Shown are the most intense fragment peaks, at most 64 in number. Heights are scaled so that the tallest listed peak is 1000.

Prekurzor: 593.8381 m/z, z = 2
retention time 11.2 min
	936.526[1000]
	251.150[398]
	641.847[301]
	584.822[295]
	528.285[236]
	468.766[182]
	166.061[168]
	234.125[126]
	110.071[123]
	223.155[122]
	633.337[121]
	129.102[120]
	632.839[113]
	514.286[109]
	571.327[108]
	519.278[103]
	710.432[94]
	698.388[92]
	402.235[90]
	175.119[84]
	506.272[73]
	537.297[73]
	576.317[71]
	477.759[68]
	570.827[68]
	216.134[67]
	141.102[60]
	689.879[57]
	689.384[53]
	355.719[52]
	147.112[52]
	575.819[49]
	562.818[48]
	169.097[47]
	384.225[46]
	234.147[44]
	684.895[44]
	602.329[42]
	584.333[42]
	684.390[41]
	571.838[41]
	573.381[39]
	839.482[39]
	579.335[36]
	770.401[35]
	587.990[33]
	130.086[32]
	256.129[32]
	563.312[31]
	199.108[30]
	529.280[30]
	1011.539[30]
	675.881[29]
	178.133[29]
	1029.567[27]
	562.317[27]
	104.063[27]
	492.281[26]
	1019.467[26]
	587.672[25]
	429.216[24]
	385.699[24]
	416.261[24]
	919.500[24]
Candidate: LHPEHALITR, probability 0.75 / LHPEHAIITR, probability 0.20
Mass alone cannot separate the I and L versions.
Neutral mass: 1185.662 Da
Peak annotations for the first candidate: 175.119 (y1); 710.432 (y6); 355.719 (y6++); 839.482 (y7); 936.526 (y8); 468.766 (y8++); 537.297 (y9++); 251.150 (b2); 919.500 (y8-NH3); 223.155 (a2); 110.071 (immonium H)

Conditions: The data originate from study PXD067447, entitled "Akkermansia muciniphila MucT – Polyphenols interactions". Taxon: Akkermansia muciniphila ATCC BAA-835. Sample details: strain: MucT (ATCC BAA-835); material: cells; medium: basal medium; treatment: vehicle control; time: 21 h. The proteins underwent trypsin digestion. Spectra were acquired by HCD fragmentation; the instrument was Orbitrap Exploris 480.